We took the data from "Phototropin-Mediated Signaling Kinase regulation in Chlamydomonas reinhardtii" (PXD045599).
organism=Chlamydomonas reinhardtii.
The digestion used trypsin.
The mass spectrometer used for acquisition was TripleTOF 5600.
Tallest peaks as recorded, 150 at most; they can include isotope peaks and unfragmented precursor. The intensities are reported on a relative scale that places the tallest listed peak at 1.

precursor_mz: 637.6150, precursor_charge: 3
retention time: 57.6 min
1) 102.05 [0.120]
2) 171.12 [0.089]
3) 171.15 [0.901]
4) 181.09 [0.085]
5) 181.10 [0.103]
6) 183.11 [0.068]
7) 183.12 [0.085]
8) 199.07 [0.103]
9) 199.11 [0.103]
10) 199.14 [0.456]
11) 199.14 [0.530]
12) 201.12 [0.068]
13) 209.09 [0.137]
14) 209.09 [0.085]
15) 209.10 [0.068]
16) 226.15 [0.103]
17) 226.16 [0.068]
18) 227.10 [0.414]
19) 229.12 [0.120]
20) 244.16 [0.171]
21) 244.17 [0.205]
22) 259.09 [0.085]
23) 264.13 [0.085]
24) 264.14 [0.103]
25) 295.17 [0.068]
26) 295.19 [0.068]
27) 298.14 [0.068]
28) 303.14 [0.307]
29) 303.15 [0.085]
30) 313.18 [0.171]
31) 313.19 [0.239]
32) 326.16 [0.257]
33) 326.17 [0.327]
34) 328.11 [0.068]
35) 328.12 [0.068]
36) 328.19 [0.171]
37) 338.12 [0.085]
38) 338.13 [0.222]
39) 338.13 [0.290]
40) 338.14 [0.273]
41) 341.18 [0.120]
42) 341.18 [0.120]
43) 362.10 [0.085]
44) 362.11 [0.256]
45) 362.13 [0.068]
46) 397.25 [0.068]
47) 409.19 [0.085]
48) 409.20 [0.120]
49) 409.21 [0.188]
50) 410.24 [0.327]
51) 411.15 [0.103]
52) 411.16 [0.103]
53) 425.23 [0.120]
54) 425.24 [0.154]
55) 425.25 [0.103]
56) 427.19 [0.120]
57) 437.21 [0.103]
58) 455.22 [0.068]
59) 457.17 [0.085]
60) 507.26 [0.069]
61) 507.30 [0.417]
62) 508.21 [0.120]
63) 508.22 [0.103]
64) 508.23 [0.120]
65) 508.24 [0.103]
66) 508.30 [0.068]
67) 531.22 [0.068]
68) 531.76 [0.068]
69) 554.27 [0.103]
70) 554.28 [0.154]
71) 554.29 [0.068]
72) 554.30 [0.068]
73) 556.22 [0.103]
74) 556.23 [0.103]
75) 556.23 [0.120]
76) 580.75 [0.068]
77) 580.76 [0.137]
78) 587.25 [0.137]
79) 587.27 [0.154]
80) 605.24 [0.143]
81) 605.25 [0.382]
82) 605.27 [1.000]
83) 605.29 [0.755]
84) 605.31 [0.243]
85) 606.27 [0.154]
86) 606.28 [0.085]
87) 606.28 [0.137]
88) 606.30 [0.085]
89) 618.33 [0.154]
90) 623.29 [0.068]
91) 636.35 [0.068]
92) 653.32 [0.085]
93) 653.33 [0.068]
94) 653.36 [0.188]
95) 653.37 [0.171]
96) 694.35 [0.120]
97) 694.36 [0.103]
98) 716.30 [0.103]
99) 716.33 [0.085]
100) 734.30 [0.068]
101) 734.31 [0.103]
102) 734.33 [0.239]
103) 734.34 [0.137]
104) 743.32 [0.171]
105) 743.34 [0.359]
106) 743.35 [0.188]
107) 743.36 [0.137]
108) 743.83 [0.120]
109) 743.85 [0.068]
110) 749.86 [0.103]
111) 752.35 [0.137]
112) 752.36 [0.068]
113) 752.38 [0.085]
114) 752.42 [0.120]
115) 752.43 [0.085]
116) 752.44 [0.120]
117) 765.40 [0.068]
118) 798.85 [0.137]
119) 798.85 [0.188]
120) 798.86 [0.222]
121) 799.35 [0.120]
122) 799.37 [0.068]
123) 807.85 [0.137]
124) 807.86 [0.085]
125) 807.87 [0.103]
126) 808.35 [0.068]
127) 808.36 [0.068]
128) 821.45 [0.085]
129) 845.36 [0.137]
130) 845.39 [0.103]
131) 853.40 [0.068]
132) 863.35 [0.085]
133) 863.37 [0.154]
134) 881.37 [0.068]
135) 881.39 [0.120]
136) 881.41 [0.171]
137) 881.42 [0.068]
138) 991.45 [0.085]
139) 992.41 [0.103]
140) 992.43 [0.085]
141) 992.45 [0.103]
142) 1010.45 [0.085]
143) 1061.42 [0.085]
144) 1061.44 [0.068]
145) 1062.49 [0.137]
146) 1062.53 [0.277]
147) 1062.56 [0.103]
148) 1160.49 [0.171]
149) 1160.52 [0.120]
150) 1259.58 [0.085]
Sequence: VVEPEVVS(ph)EEEPPS(ph)PK
Posterior probability: 99%
Not ruled out: none
Modified residues: phosphorylation on S8 and phosphorylation on S14; Formula: C77H125N17O35P2; Precursor mass error: +12.2 ppm; Explained intensity: 32%; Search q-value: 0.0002; Order not fixed by the main ion series: P15-K16
Matched peaks: 171.15 (a2) | 199.14 (b2) | 226.16 (y2-H2O) | 244.17 (y2) | 303.14 (y5^2) | 313.19 (y3-H3PO4) | 326.17 (int. VEP) | 328.19 (b3) | 362.11 (int. PPS(ph)) | 410.24 (y4-H3PO4) | 411.16 (y3) | 425.24 (b4) | 455.22 (int. VEPE) | 507.30 (y5-H3PO4) | 508.22 (y4) | 531.22 (y9-H3PO4^2) | 554.28 (b5) | 580.75 (y10-H3PO4^2) | 587.25 (y5-H2O) | 605.27 (y5) | 653.36 (b6) | 716.30 (y6-H2O) | 734.31 (y6) | 743.32 (y13-H3PO4^2) | 752.42 (b7) | 807.85 (y14-H3PO4^2) | 808.35 (y14-H3PO4^2 iso1) | 821.45 (b8-H3PO4) | 863.35 (y7) | 992.41 (y8) | 1061.42 (y9-H3PO4) | 1160.49 (y10-H3PO4)